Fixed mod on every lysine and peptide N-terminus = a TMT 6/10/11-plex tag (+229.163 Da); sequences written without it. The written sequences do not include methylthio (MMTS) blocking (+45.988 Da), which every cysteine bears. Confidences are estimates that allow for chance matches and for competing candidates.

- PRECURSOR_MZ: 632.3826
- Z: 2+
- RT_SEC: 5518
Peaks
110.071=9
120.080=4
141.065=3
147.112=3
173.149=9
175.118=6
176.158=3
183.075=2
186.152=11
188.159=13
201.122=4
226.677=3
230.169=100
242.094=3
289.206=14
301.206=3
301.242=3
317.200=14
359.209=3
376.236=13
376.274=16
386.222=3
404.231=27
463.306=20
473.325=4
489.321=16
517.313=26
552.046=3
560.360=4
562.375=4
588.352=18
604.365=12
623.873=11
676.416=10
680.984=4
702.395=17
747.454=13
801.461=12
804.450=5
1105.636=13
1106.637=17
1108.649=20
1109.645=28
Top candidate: SSLANVSK
Posterior probability: 99%
Modified residues: only the fixed ones
Chemical formula: C49[13C]8H100N12[15N]2O17
Monoisotopic mass: 1262.7600 Da
Precursor error: -7.4 ppm
Share of listed intensity explained: 65%
Taxon: Rattus norvegicus
Precursor neutral mass: 1262.751 Da
Stretches of unproven order: none
What each peak is:
201.12	internal SL
230.17	cleaved tag
289.21	a1
317.20	b1
376.24	a2
376.27	y1
386.22	b2-18
404.23	b2
463.31	y2
489.32	a3
517.31	b3
560.36	a4
562.38	y3
588.35	b4
623.87	precursor-17^2+
676.42	y4
702.40	b5
747.45	y5
801.46	b6

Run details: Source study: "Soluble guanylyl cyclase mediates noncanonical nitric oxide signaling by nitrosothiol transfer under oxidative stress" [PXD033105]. Species listed for the study: Mus musculus and Rattus norvegicus. The peptides result from digestion with trypsin. Mass spectrometer: Q Exactive HF.